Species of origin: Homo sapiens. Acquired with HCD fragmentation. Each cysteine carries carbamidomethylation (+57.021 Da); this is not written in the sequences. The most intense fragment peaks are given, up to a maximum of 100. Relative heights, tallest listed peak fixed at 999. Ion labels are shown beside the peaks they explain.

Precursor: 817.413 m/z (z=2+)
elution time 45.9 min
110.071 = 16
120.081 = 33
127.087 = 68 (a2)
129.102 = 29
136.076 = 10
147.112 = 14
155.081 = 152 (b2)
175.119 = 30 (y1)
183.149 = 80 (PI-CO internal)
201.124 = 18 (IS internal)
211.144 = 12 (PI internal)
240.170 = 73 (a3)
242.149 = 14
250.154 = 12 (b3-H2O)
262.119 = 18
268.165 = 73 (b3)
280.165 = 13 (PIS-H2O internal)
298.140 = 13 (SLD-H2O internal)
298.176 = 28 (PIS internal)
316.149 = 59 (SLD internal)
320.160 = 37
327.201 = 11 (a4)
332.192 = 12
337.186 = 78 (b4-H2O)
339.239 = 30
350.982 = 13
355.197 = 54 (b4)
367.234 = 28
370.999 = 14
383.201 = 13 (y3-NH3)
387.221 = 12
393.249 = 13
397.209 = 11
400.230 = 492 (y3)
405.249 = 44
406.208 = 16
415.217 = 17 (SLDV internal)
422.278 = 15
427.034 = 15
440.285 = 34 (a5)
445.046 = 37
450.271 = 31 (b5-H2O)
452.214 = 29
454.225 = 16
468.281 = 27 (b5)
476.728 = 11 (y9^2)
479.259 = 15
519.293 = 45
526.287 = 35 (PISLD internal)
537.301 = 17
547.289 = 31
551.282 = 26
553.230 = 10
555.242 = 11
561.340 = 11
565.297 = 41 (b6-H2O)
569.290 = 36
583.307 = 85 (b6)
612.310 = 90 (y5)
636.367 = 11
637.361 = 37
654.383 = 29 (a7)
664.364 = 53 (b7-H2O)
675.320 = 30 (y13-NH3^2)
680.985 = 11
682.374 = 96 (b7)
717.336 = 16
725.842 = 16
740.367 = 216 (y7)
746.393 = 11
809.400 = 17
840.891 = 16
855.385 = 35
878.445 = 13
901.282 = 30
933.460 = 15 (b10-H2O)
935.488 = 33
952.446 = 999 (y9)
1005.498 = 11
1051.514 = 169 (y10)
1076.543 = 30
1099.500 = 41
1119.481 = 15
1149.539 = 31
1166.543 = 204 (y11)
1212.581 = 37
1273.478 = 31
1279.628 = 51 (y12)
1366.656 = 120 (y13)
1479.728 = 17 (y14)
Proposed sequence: GPISLDVPDGAPDPQR (confidence 0.99)
Chemical formula: C70H112N20O25 | Monoisotopic mass: 1632.8107 Da | Matched intensity: 76% | Protein: Transmembrane and coiled-coil domains protein 2 (TMCC2, O75069) | Precursor neutral mass: 1632.811 Da | Order not shown by the fragments: G1-P2, P8-D9, G10-A11, P12-D13, P14-Q15